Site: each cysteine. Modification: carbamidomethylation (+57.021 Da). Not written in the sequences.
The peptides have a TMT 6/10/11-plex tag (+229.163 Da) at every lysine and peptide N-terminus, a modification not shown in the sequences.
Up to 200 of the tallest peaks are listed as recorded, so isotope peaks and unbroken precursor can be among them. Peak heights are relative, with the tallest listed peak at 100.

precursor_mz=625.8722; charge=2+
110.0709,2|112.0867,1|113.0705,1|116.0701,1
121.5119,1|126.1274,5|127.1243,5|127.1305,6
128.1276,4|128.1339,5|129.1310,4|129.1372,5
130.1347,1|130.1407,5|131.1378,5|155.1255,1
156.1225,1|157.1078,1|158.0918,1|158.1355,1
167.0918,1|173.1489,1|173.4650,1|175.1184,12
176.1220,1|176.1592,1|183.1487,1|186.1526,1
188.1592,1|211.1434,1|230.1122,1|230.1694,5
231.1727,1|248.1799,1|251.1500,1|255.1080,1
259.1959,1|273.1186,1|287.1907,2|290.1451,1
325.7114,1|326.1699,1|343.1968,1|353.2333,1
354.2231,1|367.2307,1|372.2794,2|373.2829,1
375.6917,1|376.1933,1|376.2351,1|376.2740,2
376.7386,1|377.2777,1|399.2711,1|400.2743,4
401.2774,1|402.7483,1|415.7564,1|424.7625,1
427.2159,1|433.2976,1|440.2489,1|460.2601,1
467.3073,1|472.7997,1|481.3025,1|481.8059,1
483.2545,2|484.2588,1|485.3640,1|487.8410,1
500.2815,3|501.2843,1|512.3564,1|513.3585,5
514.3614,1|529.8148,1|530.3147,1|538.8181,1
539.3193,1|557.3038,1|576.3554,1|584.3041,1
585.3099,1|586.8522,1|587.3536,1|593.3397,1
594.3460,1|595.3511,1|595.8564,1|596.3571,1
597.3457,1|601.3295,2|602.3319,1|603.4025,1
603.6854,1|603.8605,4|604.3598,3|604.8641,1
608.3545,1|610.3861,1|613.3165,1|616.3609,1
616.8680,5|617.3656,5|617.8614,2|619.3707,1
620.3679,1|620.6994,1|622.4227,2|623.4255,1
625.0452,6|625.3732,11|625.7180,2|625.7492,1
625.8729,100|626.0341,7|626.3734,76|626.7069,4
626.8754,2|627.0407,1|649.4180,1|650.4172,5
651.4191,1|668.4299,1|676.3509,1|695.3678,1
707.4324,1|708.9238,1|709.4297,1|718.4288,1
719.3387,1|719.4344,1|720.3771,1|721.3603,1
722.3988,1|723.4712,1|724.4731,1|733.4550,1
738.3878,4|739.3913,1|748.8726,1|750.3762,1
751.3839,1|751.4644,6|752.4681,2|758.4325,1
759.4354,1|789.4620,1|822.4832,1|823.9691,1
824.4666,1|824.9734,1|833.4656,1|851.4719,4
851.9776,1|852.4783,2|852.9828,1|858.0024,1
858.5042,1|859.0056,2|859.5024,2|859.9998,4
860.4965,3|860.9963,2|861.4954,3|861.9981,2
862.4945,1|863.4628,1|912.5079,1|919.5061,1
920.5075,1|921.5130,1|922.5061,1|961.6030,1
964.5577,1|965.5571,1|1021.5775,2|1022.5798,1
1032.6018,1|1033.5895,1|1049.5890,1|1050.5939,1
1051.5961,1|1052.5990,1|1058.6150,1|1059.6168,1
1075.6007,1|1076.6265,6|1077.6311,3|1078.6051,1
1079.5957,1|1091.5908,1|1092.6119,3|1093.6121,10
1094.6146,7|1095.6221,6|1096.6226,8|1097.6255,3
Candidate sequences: {"GILHTPIDR": "99%"}
Mods: only the fixed ones
Theoretical neutral mass: 1249.7346 Da
Mass error: -3.8 ppm
Explained intensity: 71%
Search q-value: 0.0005
Protein: Isocitrate dehydrogenase [NAD] subunit 1, mitochondrial (CTHT_0055800, G0SC38)
Position in protein: 123-131
Taxon: Chaetomium thermophilum
Order not fixed by the main ion series: none
Peak labels:
175.1184 → y1
290.1451 → y2
500.2815 → y4
601.3295 → y5
738.3878 → y6
851.4719 → y7
964.5577 → y8
287.1907 → b1
400.2743 → b2
513.3585 → b3
650.4172 → b4
325.7114 → b4²⁺
751.4644 → b5
376.2351 → b5²⁺
424.7625 → b6²⁺
961.6030 → b7
481.3025 → b7²⁺
1076.6265 → b8
538.8181 → b8²⁺
157.1078 → y1-H2O
158.0918 → y1-NH3
273.1186 → y2-NH3
483.2545 → y4-NH3
584.3041 → y5-NH3
720.3771 → y6-H2O
721.3603 → y6-NH3
833.4656 → y7-H2O
733.4550 → b5-H2O
367.2307 → b5-H2O²⁺
415.7564 → b6-H2O²⁺
1058.6150 → b8-H2O
529.8148 → b8-H2O²⁺
259.1959 → a1
372.2794 → a2
485.3640 → a3
622.4227 → a4
723.4712 → a5
616.8680 → prec-H2O²⁺
617.3656 → prec-NH3²⁺
625.8729 → prec²⁺
183.1487 → internal-PI-CO
211.1434 → internal-PI
251.1500 → internal-LH
326.1699 → internal-PID
427.2159 → internal-TPID
110.0709 → immonium H
112.0867 → immonium R-NH3
230.1694 → cleaved tag
126.1274 → reporter ion
127.1243 → reporter ion
127.1305 → reporter ion
128.1276 → reporter ion
128.1339 → reporter ion
129.1310 → reporter ion
129.1372 → reporter ion
130.1347 → reporter ion
130.1407 → reporter ion
131.1378 → reporter ion
176.1220 → y1+i
231.1727 → cleaved tag+i
373.2829 → a2+i
376.7386 → b5²⁺+i
401.2774 → b2+i
481.8059 → b7²⁺+i
484.2588 → y4-NH3+i
501.2843 → y4+i
514.3614 → b3+i
530.3147 → b8-H2O²⁺+i
539.3193 → b8²⁺+i
585.3099 → y5-NH3+i
602.3319 → y5+i
617.8614 → prec-NH3²⁺+i
623.4255 → a4+i
626.3734 → prec²⁺+i
626.8754 → prec²⁺+2i
651.4191 → b4+i
724.4731 → a5+i
739.3913 → y6+i
752.4681 → b5+i
852.4783 → y7+i
965.5571 → y8+i
1059.6168 → b8-H2O+i
1077.6311 → b8+i

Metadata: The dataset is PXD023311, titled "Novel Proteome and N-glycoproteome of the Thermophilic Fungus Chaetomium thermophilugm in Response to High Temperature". Organism of origin: Thermochaetoides thermophila. Sample details: strain: CGMCC 3.17990; material: mycelium; medium: CCM medium; time: 3 days growth; temperature: 30, 50 and 55 °C mixed in one TMT set; fraction: 11. Protease for the digest: trypsin. Precursors were fragmented using HCD; instrument: Q Exactive Plus.